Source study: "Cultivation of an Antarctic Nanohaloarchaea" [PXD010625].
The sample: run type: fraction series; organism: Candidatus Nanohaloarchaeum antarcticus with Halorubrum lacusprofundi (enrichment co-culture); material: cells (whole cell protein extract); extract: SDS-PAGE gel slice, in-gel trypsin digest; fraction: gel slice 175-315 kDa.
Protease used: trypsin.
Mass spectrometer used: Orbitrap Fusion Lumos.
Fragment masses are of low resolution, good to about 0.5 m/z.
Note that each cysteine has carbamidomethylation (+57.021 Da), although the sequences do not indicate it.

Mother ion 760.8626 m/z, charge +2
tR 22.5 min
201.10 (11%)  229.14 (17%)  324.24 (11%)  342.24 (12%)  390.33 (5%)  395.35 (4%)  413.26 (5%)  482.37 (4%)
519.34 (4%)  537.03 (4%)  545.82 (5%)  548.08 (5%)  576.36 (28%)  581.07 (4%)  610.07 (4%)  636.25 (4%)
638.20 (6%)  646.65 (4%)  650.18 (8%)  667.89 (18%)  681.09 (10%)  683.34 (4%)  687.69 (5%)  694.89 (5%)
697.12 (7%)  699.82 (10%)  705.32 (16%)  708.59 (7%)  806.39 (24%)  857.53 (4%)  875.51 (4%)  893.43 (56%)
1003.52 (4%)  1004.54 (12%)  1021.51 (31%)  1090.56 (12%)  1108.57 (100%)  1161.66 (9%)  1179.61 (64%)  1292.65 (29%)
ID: EVLASQSTEGENTR (high)
Modified residues: none
Molecular formula: C60H101N19O27
Precursor error: -0.5 ppm
Matched intensity: 81%
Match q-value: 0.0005
Precursor neutral mass: 1519.711 Da
Fragment ions:
1108.57 y10
1179.61 y11
893.43 y8
1021.51 y9
1292.65 y12
576.36 y5
806.39 y7
229.14 b2
705.32 y6
1090.56 y10-H2O
342.24 b3
1004.54 y9-NH3
324.24 b3-H2O
201.10 a2
1161.66 y11-H2O
390.33 y3
545.82 y10-H2O²⁺
413.26 b4
875.51 y8-H2O
519.34 y4
1003.52 y9-H2O
395.35 b4-H2O
482.37 b5-H2O